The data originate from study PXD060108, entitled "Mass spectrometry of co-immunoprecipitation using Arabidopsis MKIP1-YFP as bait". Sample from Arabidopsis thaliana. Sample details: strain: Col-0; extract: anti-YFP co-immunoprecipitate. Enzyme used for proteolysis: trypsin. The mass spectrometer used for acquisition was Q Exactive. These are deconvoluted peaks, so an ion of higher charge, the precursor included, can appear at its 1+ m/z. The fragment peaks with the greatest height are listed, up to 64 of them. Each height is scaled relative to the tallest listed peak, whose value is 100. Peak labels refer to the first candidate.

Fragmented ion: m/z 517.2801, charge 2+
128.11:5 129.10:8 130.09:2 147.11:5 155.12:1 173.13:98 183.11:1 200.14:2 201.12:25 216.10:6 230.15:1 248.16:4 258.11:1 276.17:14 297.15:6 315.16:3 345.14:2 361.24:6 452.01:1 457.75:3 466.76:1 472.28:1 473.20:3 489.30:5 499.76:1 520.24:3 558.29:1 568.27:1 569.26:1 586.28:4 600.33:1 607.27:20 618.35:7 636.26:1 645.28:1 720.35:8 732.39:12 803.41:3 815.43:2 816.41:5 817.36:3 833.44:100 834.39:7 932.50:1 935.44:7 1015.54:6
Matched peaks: {"y1": 147.11, "y2": 248.16, "y3": 361.24, "y4": 489.30, "y5": 618.35, "y6": 732.39, "y7": 833.44, "y8": 932.50, "y8²⁺": 466.76, "b2": 201.12, "y1-H2O": 129.10, "y1-NH3": 130.09, "y2-H2O": 230.15, "y4-NH3": 472.28, "y5-H2O": 600.33, "y7-H2O": 815.43, "y7-NH3": 816.41, "y8-H2O²⁺": 457.75, "b2-H2O": 183.11, "a2": 173.13, "int(TN)": 216.10, "int(EQ)": 258.11, "int(VTN-H2O)": 297.15, "int(VTN)": 315.16, "int(TNE)": 345.14, "int(TNEQ)": 473.20}
Leading candidate: TVTNEQLTK (prob. 99%)
Elemental formula: C43H76N12O17 | Calculated mass: 1032.5451 Da | Precursor error: +0.5 ppm | Bond coverage: 8 of 8 | Residues the ladder does not order: none